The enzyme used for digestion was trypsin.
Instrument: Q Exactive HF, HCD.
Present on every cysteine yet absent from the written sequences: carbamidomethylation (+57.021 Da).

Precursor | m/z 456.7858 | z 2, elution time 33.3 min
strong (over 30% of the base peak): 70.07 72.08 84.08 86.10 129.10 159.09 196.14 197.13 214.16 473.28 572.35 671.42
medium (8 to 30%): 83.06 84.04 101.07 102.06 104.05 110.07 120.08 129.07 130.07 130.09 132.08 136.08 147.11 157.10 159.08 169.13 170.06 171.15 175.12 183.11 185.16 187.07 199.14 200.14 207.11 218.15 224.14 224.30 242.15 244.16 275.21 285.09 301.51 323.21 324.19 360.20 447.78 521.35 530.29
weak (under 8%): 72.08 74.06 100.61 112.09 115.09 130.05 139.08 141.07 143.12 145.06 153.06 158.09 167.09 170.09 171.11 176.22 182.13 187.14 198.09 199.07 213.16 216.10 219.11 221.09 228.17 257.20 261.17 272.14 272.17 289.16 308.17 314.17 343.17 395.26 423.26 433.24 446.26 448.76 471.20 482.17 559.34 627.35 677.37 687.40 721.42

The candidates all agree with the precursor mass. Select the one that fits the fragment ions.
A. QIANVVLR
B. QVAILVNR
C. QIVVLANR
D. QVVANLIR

C. Matched fragment ions of the b and y series: 3 for A, 2 for B, 7 for C and 1 for D.

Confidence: 0.99
Interpreted peaks:
72.08,imm V
84.04,imm Q-NH3
86.10,imm L/I
101.07,a1+
112.09,imm R-NH3
158.09,y1-NH3+
175.12,y1+
214.16,a2+
224.14,b2-H2O+
242.15,b2+
272.14,y2-NH3+
289.16,y2+
323.21,b3-H2O+
324.19,b3-NH3+
343.17,y3-NH3+
360.20,y3+
423.26,b4-NH3+
447.78,parent-H2O++
473.28,y4+
572.35,y5+
671.42,y6+
721.42,b7-NH3+